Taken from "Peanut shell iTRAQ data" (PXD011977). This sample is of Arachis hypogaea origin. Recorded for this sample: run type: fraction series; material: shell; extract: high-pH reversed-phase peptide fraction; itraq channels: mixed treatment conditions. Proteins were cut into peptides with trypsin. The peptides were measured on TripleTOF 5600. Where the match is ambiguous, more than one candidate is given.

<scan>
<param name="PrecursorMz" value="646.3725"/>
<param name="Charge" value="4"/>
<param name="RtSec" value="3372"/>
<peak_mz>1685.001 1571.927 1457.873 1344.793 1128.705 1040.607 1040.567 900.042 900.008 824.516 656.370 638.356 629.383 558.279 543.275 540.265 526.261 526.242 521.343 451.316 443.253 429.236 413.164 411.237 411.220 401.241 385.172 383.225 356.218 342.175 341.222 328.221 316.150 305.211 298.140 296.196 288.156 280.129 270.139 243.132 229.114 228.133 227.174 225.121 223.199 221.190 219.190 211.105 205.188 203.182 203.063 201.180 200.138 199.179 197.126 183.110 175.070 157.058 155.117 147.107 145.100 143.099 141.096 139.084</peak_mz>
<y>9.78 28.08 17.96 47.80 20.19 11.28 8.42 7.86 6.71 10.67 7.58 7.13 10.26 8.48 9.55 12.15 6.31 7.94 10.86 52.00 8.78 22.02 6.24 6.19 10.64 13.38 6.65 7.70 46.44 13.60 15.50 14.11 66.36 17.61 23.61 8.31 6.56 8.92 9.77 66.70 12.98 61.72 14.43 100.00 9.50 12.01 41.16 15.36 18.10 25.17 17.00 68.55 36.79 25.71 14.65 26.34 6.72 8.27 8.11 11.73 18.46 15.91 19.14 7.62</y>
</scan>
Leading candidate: (+42.01)-SLLSDLINLNLSESGTK(+304.21)K(+304.21)
Reliability: confident
Mass error: -6.9 ppm | Matched intensity: 47% | Backbone bonds with an ion: 13 of 17 | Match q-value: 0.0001 | Precursor neutral mass: 2581.461 Da | Residues whose order the peaks leave open: S1-L2, G15-K17
Interpreted peaks: 225.121 is b2-H2O, 243.132 is b2, 298.140 is int. LSD-H2O, 305.211 is tag ion, 316.150 is int. LSD, 328.221 is a3, 342.175 is int. NLN, 356.218 is b3, 429.236 is int. LLSD, 443.253 is b4, 451.316 is y1, 521.343 is y4++, 540.265 is b5-H2O, 558.279 is b5, 629.383 is y6++, 900.042 is y11++, 1128.705 is y5, 1344.793 is y7, 1457.873 is y8, 1571.927 is y9, 1685.001 is y10